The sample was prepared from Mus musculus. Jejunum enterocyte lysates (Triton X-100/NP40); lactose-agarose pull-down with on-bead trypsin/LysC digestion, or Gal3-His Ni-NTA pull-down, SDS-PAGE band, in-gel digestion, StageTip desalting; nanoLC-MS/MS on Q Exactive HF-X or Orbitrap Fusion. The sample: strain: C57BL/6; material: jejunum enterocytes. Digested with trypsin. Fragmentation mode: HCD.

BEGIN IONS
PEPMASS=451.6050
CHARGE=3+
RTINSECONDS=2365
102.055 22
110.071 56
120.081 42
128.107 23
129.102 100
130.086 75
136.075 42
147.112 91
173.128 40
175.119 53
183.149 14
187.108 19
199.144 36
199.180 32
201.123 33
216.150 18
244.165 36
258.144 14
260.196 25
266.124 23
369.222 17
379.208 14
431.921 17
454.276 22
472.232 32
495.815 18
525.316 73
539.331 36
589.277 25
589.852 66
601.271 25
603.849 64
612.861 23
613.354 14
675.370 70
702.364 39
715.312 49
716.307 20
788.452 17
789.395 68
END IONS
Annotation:
147.11	y1 +K
495.82	b8++
539.33	b9++ +S
603.85	b10++ +E
129.10	y1-H2O
130.09	y1-NH3
258.14	y2-H2O
102.06	immonium E
Top hit: [Delta:H(2)C(2)]-RLNRPLTLSEK
Certainty: very low, 30%
Neutral mass: 1351.793 Da